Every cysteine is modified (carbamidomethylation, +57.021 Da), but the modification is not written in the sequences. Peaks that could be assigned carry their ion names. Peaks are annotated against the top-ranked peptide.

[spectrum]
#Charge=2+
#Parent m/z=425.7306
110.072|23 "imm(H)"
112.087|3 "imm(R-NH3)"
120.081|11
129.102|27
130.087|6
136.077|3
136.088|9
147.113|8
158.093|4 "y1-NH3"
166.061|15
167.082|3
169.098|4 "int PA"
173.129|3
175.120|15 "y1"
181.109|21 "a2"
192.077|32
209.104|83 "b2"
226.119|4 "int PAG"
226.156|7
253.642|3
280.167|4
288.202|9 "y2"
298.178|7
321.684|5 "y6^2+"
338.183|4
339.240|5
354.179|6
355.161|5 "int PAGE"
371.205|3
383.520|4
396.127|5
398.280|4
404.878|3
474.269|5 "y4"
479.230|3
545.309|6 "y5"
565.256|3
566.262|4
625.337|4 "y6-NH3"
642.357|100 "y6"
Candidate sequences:
#1 AHPAGEIR (prob. 99%)
Molecular formula: C36H59N13O11
Theoretical neutral mass: 849.4457 Da
Intensity explained: 62%
Bonds covered: 5 of 7
Source protein: CHRD domain protein (C7S16_2937, A0AAW9CWM4)
Taxon: Burkholderia thailandensis

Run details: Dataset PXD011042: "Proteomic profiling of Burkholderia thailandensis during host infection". Species in the dataset: Homo sapiens and Burkholderia thailandensis. The study applies BONCAT labelling (azidonorleucine incorporated through an engineered methionyl-tRNA synthetase, then biotin click chemistry and streptavidin enrichment) to Burkholderia thailandensis. It profiles the bacterial proteome during infection of A549 human lung epithelial cells and compares it with bacterial monoculture in LB. Input lysates and enriched eluates were analysed, with three biological replicates per condition for the quantitative comparison. Conditions of this sample: extract: total lysate (input); fraction: gel band 10. Digestion: trypsin. Acquired on Q Exactive.